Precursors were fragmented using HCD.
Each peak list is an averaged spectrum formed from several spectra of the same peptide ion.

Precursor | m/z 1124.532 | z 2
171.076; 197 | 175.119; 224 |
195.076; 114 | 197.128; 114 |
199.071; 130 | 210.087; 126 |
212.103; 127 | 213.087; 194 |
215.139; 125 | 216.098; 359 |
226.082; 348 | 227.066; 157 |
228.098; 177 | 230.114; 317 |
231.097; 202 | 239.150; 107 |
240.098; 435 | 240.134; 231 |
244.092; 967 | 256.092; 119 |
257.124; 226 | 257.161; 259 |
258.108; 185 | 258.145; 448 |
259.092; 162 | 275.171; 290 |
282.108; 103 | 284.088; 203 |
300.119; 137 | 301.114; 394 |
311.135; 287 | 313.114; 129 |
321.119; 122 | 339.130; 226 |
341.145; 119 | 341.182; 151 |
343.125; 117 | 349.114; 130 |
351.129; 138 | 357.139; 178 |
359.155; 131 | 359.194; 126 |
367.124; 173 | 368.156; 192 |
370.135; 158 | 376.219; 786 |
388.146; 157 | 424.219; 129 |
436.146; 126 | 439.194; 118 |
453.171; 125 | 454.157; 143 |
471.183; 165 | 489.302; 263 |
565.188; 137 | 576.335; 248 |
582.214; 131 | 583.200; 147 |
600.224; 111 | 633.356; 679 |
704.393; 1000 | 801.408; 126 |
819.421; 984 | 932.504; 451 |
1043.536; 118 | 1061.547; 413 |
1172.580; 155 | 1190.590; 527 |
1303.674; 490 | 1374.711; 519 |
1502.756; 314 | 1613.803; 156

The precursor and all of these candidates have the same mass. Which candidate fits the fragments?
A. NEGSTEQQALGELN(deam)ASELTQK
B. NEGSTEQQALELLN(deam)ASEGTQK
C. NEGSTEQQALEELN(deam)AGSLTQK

C (NEGSTEQQALEELN(deam)AGSLTQK). Count of matched b and y ions: 10 for A, 10 for B and 16 for C.

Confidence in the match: 0.99
Peak identities: 197.13 = int(LT-H2O), 212.10 = int(TQ-H2O), 213.09 = int(TE-H2O), 215.14 = int(LT), 216.10 = a2, 226.08 = b2-H2O, 227.07 = b2-NH3, 230.11 = int(TQ), 231.10 = int(TE), 240.10 = int(EQ-H2O), 244.09 = b2, 257.12 = int(QQ), 257.16 = y2-H2O, 258.11 = int(EQ), 258.15 = y2-NH3, 259.09 = int(EE), 275.17 = y2, 284.09 = b3-NH3, 301.11 = b3, 341.15 = int(TEQ-H2O), 359.16 = int(TEQ), 359.19 = y3-NH3, 370.14 = b4-H2O, 376.22 = y3, 388.15 = b4, 471.18 = b5-H2O, 489.30 = y4, 576.34 = y5, 600.22 = b6-H2O, 633.36 = y6, 704.39 = y7, 801.41 = y8-H2O, 819.42 = y8, 932.50 = y9, 1043.54 = y10-H2O, 1061.55 = y10, 1172.58 = y11-H2O, 1190.59 = y11, 1303.67 = y12, 1374.71 = y13, 1502.76 = y14, 1613.80 = y15-NH3